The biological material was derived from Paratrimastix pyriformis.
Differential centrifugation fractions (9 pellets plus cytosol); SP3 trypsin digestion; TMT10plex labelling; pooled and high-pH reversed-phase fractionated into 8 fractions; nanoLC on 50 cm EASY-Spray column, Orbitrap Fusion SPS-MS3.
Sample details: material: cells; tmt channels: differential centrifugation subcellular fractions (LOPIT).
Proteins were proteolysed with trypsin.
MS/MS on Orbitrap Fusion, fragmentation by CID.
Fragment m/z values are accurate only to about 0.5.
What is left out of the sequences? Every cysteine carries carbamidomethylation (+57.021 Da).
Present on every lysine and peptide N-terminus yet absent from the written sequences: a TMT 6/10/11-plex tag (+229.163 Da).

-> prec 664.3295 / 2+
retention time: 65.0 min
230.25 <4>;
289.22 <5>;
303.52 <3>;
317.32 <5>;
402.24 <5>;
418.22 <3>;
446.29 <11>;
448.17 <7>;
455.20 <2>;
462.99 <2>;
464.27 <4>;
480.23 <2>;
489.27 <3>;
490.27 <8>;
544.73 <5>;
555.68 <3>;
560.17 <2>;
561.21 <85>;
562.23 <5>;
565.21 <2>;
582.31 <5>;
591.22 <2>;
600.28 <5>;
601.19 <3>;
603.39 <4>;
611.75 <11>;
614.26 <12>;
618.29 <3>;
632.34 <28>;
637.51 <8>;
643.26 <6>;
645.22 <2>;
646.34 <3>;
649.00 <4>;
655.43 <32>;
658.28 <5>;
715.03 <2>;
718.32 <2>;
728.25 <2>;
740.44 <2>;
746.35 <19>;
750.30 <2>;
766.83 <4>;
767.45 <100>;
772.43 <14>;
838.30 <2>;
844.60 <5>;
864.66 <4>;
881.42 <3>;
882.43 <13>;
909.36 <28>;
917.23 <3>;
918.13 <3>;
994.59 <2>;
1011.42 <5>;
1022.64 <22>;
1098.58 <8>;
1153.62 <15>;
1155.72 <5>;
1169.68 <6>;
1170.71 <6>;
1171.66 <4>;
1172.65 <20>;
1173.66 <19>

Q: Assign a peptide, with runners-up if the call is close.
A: SEDGQYLMR (prob. 0.99)

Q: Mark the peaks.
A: 582.31 = y4+ | 767.45 = y6+ | 882.43 = y7+ | 1011.42 = y8+ | 317.32 = b1+ | 446.29 = b2+ | 561.21 = b3+ | 618.29 = b4+ | 746.35 = b5+ | 909.36 = b6+ | 1022.64 = b7+ | 1153.62 = b8+ | 402.24 = y3-NH3+ | 565.21 = y4-NH3+ | 750.30 = y6-NH3+ | 600.28 = b4-H2O+ | 728.25 = b5-H2O+ | 418.22 = a2+ | 655.43 = prec-H2O++ | 562.23 = b3+ M+1

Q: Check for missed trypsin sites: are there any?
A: No site was missed.

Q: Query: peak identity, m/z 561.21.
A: The m/z 561.21 peak is b3+, meaning the first 3 residues (SED), charge 1+.

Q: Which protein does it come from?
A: Ribosomal RNA small subunit methyltransferase NEP1 (PAPYR_2364, A0ABQ8UUT8), residues 130 to 138.

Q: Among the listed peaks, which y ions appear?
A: y4, y6, y7 and y8.